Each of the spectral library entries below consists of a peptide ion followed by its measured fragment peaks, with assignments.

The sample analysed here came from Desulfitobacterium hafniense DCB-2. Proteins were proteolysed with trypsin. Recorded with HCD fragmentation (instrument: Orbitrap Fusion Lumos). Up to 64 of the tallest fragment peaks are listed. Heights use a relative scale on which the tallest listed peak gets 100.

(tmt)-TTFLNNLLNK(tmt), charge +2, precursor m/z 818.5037
173.151 ... 7.9%
175.158 ... 4.6%
178.254 ... 55.0%
186.155 ... 4.6%
188.161 ... 4.5%
229.096 ... 8.0% (internal NN)
230.172 ... 100.0% (cleaved tag)
230.179 ... 7.1%
249.126 ... 3.9% (internal TF)
287.194 ... 7.4%
303.226 ... 13.5% (a1)
313.246 ... 4.4%
331.221 ... 24.5% (b1)
342.180 ... 6.5% (internal LNN)
376.279 ... 30.2% (y1)
388.245 ... 6.8%
404.275 ... 7.1% (a2)
432.270 ... 25.6% (b2)
473.298 ... 5.1% (y2-17)
490.324 ... 35.7% (y2)
535.313 ... 6.1%
551.345 ... 14.6% (a3)
561.330 ... 8.8% (b3-18)
579.339 ... 41.4% (b3)
603.408 ... 25.6% (y3)
613.397 ... 4.0%
664.429 ... 9.0% (a4)
692.424 ... 21.8% (b4)
698.486 ... 3.8% (y4-18)
716.493 ... 10.4% (y4)
746.467 ... 4.3%
796.488 ... 10.3%
806.468 ... 30.5% (b5)
809.494 ... 3.7% (precursor-18^2)
809.987 ... 7.1% (precursor-17^2)
830.536 ... 16.6% (y5)
892.516 ... 11.3% (a6)
920.511 ... 40.5% (b6)
927.552 ... 5.1% (y6-17)
944.580 ... 26.8% (y6)
955.550 ... 3.9%
988.573 ... 4.5%
997.562 ... 4.3%
1005.601 ... 11.0% (a7)
1016.572 ... 4.9% (b7-17)
1033.596 ... 25.0% (b7)
1040.645 ... 4.1% (y7-17)
1057.664 ... 11.4% (y7)
1129.655 ... 4.8% (b8-17)
1146.682 ... 19.7% (b8)
1204.733 ... 10.6% (y8)
1232.735 ... 4.0% (a9)
1260.729 ... 9.6% (b9)
1261.710 ... 10.3%
1305.781 ... 9.3% (y9)
1400.411 ... 4.4%
1406.834 ... 10.6%
1411.051 ... 4.2%
1460.846 ... 7.4%
1463.857 ... 6.1%
1477.871 ... 15.5%
1478.866 ... 16.3%
1480.876 ... 11.3%
1481.875 ... 12.5%
Certainty: firm

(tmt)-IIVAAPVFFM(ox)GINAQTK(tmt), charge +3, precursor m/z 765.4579
101.637 ... 3.9%
104.855 ... 3.4%
107.836 ... 3.7%
108.804 ... 4.3%
109.182 ... 3.9%
110.576 ... 4.7%
111.001 ... 3.9%
111.565 ... 4.2%
112.797 ... 4.7%
120.082 ... 33.3% (immonium F)
122.320 ... 4.0%
140.544 ... 5.7%
169.135 ... 5.9%
178.248 ... 21.3%
178.254 ... 100.0%
203.761 ... 5.8%
215.953 ... 5.8%
219.793 ... 6.6%
226.120 ... 5.5%
230.173 ... 21.3% (cleaved tag)
232.185 ... 7.1%
234.545 ... 6.0%
271.019 ... 6.1%
280.746 ... 6.7%
281.284 ... 6.0%
331.150 ... 7.5%
343.258 ... 12.2% (b1)
376.280 ... 12.9% (y1)
419.596 ... 6.5%
454.619 ... 7.4%
456.344 ... 16.3% (b2)
477.328 ... 17.7% (y2)
553.887 ... 7.1%
555.413 ... 23.0% (b3)
605.387 ... 15.5% (y3)
625.445 ... 8.3%
626.451 ... 26.0% (b4)
676.426 ... 15.8% (y4)
697.488 ... 76.5% (b5)
724.148 ... 6.2%
745.585 ... 7.2%
790.469 ... 26.4% (y5)
893.611 ... 44.7% (b7)
960.574 ... 12.0% (y7)
979.885 ... 7.0%
1005.288 ... 7.1%
1040.677 ... 16.6% (b8)
1312.382 ... 8.6%
1385.202 ... 7.4%
1387.550 ... 7.6%
1553.895 ... 9.0%
Certainty: firm

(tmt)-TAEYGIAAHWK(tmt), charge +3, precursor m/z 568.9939
110.072 ... 60.3% (immonium H)
110.075 ... 2.0%
110.077 ... 1.5%
136.077 ... 15.8% (immonium Y)
143.119 ... 1.8%
159.093 ... 4.3% (immonium W)
166.062 ... 1.6%
173.151 ... 1.4%
176.161 ... 1.6%
178.251 ... 2.2%
181.110 ... 5.4% (internal AH-28)
188.161 ... 1.5%
192.078 ... 3.5%
209.105 ... 10.2% (internal AH)
230.172 ... 21.6% (cleaved tag)
230.179 ... 1.6%
262.132 ... 1.6%
280.143 ... 4.9% (internal AAH)
296.153 ... 7.2% (internal HW-28)
303.226 ... 2.0% (a1)
324.148 ... 6.0% (internal HW)
331.221 ... 6.1% (b1)
331.257 ... 1.3%
347.688 ... 1.7%
350.214 ... 20.0% (y3^2)
374.264 ... 2.2% (a2)
376.199 ... 4.5%
376.280 ... 50.4% (y1)
385.733 ... 3.0% (y4^2)
395.186 ... 1.4% (internal AHW)
400.263 ... 1.3%
400.764 ... 1.6%
402.259 ... 8.6% (b2)
404.233 ... 2.8%
408.241 ... 1.8%
421.252 ... 2.3% (y5^2)
432.741 ... 2.1%
468.260 ... 1.3%
503.308 ... 6.0% (a3)
531.303 ... 37.3% (b3)
541.293 ... 1.5%
545.334 ... 3.0% (y2-17)
561.358 ... 1.2%
562.361 ... 100.0% (y2)
563.658 ... 1.3%
572.309 ... 1.3% (b9^2)
666.372 ... 4.2% (a4)
694.367 ... 15.8% (b4)
699.421 ... 22.6% (y3)
723.394 ... 3.0% (a5)
733.379 ... 2.5% (b5-18)
751.389 ... 99.6% (b5)
770.458 ... 10.9% (y4)
774.421 ... 1.4%
774.924 ... 2.6%
836.479 ... 14.5% (a6)
841.496 ... 9.7% (y5)
864.475 ... 35.3% (b6)
907.516 ... 3.2% (a7)
935.512 ... 34.0% (b7)
978.554 ... 1.8% (a8)
979.557 ... 2.2% (a8 iso1)
1006.550 ... 24.8% (b8)
1011.603 ... 2.0% (y7)
Certainty: firm

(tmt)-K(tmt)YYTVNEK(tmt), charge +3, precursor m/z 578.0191
136.077 ... 6.4% (immonium Y)
176.161 ... 6.9%
188.161 ... 7.4%
218.152 ... 4.6%
230.172 ... 71.2% (cleaved tag)
280.223 ... 13.6%
294.221 ... 13.8% (b1^2)
361.756 ... 23.8%
375.753 ... 19.4% (b2^2)
376.280 ... 29.1% (y1)
429.307 ... 9.6%
443.288 ... 27.6%
457.286 ... 25.1% (b3^2)
485.796 ... 7.8%
493.813 ... 20.1%
498.804 ... 5.5% (b4-18^2)
505.324 ... 15.4% (y2)
507.810 ... 27.8% (b4^2)
543.347 ... 9.2%
557.345 ... 9.3% (b5^2)
563.678 ... 5.4%
572.347 ... 12.5% (precursor-17^3)
572.678 ... 14.6% (precursor-17^3 iso1)
587.434 ... 10.9% (b1)
592.372 ... 4.2%
593.371 ... 4.3%
602.340 ... 5.0% (y3-17)
614.367 ... 10.9% (b6^2)
614.867 ... 11.7% (b6^2 iso1)
619.368 ... 40.6% (y3)
678.888 ... 5.4% (b7^2)
679.390 ... 8.6% (b7^2 iso1)
687.896 ... 4.3%
688.395 ... 5.9%
718.437 ... 20.1% (y4)
727.442 ... 4.5%
750.498 ... 6.0% (b2)
751.942 ... 5.6%
752.443 ... 12.6%
755.438 ... 4.5%
756.437 ... 4.8%
765.948 ... 4.6%
778.953 ... 10.6%
779.450 ... 12.1%
780.955 ... 5.1%
787.461 ... 39.5%
787.962 ... 100.0%
819.486 ... 23.8% (y5)
913.564 ... 7.9% (b3)
956.554 ... 4.4%
982.550 ... 11.3% (y6)
1014.611 ... 9.6% (b4)
1145.615 ... 12.4% (y7)
1146.618 ... 13.7% (y7 iso1)
1199.641 ... 4.7%
1227.725 ... 4.8% (b6)
1228.728 ... 4.9% (b6 iso1)
1398.768 ... 4.8%
1399.761 ... 5.6%
1415.786 ... 14.1%
1416.788 ... 23.7%
1418.783 ... 14.0%
1422.807 ... 6.0%
1424.802 ... 7.6%
Certainty: firm